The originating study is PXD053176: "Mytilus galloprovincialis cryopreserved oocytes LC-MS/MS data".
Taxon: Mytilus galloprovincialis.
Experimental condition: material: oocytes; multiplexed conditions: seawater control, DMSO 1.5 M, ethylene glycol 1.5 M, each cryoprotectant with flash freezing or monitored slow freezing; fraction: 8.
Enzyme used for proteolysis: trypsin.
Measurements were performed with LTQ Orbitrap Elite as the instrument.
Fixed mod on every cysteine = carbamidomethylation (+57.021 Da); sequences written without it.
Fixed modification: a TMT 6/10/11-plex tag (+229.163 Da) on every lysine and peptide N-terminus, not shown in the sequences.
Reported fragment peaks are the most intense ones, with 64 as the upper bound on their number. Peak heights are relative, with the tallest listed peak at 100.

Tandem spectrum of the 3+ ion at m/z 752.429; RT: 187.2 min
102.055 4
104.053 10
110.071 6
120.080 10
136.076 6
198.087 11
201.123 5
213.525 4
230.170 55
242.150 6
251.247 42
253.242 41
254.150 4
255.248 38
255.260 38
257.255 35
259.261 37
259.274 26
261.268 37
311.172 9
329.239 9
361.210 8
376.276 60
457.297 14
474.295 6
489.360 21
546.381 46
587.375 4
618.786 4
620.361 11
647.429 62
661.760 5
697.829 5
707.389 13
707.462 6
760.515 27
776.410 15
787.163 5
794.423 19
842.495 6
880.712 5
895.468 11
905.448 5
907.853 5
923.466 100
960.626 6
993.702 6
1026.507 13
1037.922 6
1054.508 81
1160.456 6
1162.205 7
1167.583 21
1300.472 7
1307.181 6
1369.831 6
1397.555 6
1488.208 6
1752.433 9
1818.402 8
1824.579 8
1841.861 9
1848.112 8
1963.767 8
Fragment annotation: b6 = 923.466, b7 = 1054.508, y4 = 647.429, y1 = 376.276, cleaved tag = 230.170, y3 = 546.381, y5 = 760.515, b8 = 1167.583, y2 = 489.360, b5 = 794.423, b5-H2O = 776.410, b2 = 457.297, b4 = 707.389, a7 = 1026.507, b3 = 620.361, a6 = 895.468, M immonium = 104.053, b1 = 329.239, y7 = 960.626, internal-LQ = 242.150, Y immonium = 136.076, b6-H2O = 905.448, internal-SL = 201.123, E immonium = 102.055
Call: VQYSSEMLQSLITGIK, 0.99
Elemental formula: C95[13C]8H173N21[15N]2O30S
Calculated mass: 2254.2649 Da
Bond coverage: 14 of 15
Source protein: Aminopeptidase (MGAL_10B019629, A0A8B6D196)
Measured neutral mass: 2254.265 Da
Stretches of unproven order: S10-L11